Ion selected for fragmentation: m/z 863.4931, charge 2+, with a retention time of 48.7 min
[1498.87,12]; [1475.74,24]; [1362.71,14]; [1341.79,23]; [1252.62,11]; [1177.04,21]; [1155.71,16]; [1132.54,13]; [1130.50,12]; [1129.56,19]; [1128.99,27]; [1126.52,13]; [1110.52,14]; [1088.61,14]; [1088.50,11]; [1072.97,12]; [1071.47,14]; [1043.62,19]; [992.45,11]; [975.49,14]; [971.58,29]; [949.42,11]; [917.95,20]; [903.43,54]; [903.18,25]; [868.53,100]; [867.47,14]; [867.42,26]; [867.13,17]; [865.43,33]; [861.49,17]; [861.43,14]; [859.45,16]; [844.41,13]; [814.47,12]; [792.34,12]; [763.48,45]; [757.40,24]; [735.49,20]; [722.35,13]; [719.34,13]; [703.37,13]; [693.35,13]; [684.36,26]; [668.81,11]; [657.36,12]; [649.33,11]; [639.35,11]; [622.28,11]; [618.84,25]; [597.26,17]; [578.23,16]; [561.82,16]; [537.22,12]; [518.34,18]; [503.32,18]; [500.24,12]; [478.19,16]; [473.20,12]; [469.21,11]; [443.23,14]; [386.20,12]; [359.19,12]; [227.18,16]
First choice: VQSAGQLALQQVGSVIK, probability 90%
Mods: none; Formula: C75H132N22O24; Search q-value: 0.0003; Precursor neutral mass: 1724.972 Da; Order not shown by the fragments: V1-Q2, S3-A4, L9-V12, G13-K17
Identified fragments:
b4 386.20
b5 443.23
y5 503.32
b7 684.36
y9 971.58
y11 1155.71
y15 1498.87

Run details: Species: Arabidopsis thaliana. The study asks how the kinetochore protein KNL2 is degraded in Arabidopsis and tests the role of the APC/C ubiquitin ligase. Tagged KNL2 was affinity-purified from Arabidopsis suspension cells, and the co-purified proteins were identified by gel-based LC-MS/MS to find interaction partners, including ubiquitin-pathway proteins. The sample: extract: IgG bead affinity purification, in-gel tryptic digest. The peptides result from digestion with trypsin. Which instrument? maXis.